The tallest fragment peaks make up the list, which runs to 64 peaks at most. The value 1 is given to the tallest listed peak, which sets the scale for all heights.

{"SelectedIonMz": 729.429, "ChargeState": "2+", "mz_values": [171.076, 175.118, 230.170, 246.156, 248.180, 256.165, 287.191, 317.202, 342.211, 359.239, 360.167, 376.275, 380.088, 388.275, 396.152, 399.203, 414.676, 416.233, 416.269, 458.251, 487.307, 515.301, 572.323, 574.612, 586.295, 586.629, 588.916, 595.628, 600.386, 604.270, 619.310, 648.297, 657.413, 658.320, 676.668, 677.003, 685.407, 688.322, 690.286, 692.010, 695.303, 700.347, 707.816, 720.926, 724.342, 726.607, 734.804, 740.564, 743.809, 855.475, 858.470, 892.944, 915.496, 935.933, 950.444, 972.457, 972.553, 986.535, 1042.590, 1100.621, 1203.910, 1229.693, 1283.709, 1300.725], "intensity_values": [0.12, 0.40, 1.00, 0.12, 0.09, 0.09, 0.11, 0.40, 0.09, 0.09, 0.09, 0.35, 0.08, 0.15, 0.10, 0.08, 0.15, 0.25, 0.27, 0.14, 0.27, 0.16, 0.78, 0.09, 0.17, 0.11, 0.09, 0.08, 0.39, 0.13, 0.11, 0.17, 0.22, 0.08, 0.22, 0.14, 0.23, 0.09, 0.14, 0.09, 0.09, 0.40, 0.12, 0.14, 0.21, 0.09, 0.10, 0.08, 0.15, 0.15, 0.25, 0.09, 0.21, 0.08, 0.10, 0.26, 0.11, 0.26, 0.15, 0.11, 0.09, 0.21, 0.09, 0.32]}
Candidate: [+229.1629]-SVALEEGAILAR [0.99]
PTMs: a TMT 6/10/11-plex tag on the N-terminus
Chemical formula: C61[13C]4H113N16[15N]O20
Calculated mass: 1456.8452 Da
Intensity explained: 34%
Cleavages seen: 10 of 11
Observed mass: 1456.843 Da
Fragment ions:
230.170 → tag ion
317.202 → b1
175.118 → y1
600.386 → b4
416.269 → b2
487.307 → b3
986.535 → b8
858.470 → b6
915.496 → b7
1042.590 → y10
388.275 → a2
246.156 → y2
359.239 → y3
342.211 → y3-NH3

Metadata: The proteins had been digested by trypsin. The instrument used was Orbitrap Fusion Lumos.